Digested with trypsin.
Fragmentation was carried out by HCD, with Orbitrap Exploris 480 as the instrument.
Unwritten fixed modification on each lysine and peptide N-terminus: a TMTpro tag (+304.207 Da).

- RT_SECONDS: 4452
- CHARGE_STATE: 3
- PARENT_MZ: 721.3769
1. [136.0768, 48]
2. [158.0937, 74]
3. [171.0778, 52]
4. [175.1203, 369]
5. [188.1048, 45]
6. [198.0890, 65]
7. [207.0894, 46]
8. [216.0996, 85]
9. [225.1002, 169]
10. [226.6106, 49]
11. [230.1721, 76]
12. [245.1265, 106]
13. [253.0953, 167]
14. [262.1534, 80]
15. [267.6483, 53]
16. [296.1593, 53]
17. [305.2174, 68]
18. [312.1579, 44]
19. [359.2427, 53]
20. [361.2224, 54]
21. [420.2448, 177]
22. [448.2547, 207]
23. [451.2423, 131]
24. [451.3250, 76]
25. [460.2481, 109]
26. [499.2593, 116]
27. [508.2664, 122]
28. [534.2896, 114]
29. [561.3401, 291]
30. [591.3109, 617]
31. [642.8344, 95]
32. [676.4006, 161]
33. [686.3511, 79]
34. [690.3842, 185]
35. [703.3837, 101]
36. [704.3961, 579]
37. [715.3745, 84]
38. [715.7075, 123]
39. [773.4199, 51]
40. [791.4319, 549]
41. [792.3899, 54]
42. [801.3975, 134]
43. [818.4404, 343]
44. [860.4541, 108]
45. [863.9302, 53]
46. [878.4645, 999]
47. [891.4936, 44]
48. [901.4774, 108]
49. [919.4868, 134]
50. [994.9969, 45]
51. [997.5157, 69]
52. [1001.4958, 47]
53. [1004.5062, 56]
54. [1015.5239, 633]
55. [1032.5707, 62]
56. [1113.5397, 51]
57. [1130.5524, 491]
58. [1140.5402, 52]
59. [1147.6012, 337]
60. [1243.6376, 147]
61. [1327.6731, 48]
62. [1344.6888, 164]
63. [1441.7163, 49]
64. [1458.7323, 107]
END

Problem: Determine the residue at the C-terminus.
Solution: That is arginine (R).

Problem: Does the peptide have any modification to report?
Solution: No, none to report.

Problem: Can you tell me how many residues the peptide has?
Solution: Its length is 17 residues.

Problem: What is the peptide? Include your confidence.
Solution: DNGLNTLDHSTEISVSR
Chance of being right: 0.99

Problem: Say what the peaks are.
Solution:
y1-NH3: 158.0937
y1: 175.1203
internal NT-CO: 188.1048
internal NT-H2O: 198.0890
internal HS-H2O: 207.0894
internal NT: 216.0996
internal HS: 225.1002
y2-NH3: 245.1265
internal DH: 253.0953
y2: 262.1534
tag ion: 305.2174
y3: 361.2224
b1: 420.2448
y4: 448.2547
y9-H2O++: 499.2593
y9++: 508.2664
b2: 534.2896
y5: 561.3401
b3: 591.3109
b9++: 642.8344
a4: 676.4006
b10++: 686.3511
y6: 690.3842
b4: 704.3961
p-H2O+++: 715.3745
p-NH3+++: 715.7075
y7-H2O: 773.4199
y7: 791.4319
b12-H2O++: 792.3899
b12++: 801.3975
b5: 818.4404
y8-H2O: 860.4541
y8: 878.4645
a6: 891.4936
b6-H2O: 901.4774
b6: 919.4868
y9-H2O: 997.5157
y9: 1015.5239
b7: 1032.5707
y10: 1130.5524
b8: 1147.6012
y11: 1243.6376
y12: 1344.6888
y13-NH3: 1441.7163
y13: 1458.7323

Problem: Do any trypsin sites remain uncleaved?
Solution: None were missed.

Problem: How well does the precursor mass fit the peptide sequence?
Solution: Calculated m/z: 721.3718; error: +7.1 ppm.

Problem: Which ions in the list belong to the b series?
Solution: b1, b2, b3, b4, b5, b6, b7, b8, b9, b10 and b12.

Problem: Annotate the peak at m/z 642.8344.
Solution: You are looking at b9++ at m/z 642.8344, which corresponds to the first 9 residues (DNGLNTLDH), charge 2+.